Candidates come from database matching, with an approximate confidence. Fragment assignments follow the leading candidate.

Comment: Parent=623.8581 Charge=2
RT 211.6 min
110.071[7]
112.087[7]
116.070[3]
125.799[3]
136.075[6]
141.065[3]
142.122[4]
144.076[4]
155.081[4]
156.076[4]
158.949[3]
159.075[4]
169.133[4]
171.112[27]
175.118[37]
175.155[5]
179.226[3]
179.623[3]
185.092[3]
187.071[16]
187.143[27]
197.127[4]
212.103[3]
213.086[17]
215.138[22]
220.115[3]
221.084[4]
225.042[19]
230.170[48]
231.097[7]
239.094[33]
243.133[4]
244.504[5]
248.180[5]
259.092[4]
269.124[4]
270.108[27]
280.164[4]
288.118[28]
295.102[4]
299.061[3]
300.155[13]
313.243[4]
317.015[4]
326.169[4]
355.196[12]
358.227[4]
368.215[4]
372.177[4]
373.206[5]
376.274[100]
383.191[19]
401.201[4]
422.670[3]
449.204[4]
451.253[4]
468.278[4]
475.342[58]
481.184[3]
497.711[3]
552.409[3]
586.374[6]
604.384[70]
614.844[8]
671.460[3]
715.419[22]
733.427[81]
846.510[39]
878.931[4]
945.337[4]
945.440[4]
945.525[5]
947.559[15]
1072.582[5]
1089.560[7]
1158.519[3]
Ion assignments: 376.274 (y1+) | 475.342 (y2+) | 604.384 (y3+) | 733.427 (y4+) | 846.510 (y5+) | 947.559 (y6+) | 171.112 (b2+) | 300.155 (b3+) | 401.201 (b4+) | 586.374 (y3-H2O+) | 715.419 (y4-H2O+) | 383.191 (b4-H2O+) | 373.206 (a4+) | 614.844 (precursor-H2O++) | 159.075 (internal-GE-CO) | 187.071 (internal-GE) | 187.143 (internal-TL-CO) | 197.127 (internal-TL-H2O) | 213.086 (internal-ET-H2O) | 215.138 (internal-TL) | 231.097 (internal-ET) | 243.133 (internal-LE) | 259.092 (internal-EE) | 270.108 (internal-GET-H2O) | 288.118 (internal-GET) | 372.177 (internal-LEE) | 230.170 (cleaved tag)
Peptide candidates:
1. IGETLEEVK[TMT6plex] (confidence 99%)
Elemental formula: C52[13C]4H96N11[15N]O19; Mass error: -0.2 ppm; Explained intensity: 71%; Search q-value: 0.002; Measured neutral mass: 1245.702 Da; Residues whose order the peaks leave open: I1-G2

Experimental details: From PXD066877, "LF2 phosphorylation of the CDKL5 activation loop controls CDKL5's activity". organism=Chlamydomonas reinhardtii. The sample: method: TMT 6-plex, Q Exactive Plus. Cleavage enzyme: trypsin. Dissociation method: HCD.